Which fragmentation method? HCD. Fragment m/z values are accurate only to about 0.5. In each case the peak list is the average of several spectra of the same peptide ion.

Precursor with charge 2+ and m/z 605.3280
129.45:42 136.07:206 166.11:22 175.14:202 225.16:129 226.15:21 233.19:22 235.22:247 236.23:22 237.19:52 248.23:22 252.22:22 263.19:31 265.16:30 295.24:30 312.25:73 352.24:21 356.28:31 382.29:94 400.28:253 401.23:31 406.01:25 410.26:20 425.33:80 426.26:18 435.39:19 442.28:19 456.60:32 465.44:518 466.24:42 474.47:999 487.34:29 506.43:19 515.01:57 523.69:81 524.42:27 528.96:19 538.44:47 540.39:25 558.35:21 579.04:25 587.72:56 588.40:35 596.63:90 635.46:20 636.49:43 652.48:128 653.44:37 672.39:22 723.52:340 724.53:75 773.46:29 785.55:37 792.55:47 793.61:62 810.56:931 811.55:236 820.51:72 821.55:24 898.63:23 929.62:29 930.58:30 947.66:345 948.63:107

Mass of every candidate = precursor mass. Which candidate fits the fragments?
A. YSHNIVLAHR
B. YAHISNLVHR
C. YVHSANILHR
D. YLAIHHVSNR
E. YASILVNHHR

YVHSANILHR, candidate C. Matching b and y ions: 4 for A, 7 for B, 18 for C, 2 for D and 6 for E.

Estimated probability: 0.99
Assigned peaks: 175.14 [y1] | 235.22 [a2] | 263.19 [b2] | 295.24 [y2-17] | 312.25 [y2] | 382.29 [b3-18] | 400.28 [b3] | 401.23 [b3 isotope] | 425.33 [y3] | 426.26 [y3 isotope] | 465.44 [y8-18(2+)] | 474.47 [y8(2+)] | 487.34 [b4] | 523.69 [y9(2+)] | 538.44 [y4] | 540.39 [b5-18] | 558.35 [b5] | 596.63 [precursor-18(2+)] | 635.46 [y5-17] | 652.48 [y5] | 653.44 [y5 isotope] | 672.39 [b6] | 723.52 [y6] | 724.53 [y6 isotope] | 785.55 [b7] | 792.55 [y7-18] | 810.56 [y7] | 811.55 [y7 isotope] | 898.63 [b8] | 929.62 [y8-18] | 930.58 [y8-17] | 947.66 [y8] | 948.63 [y8 isotope]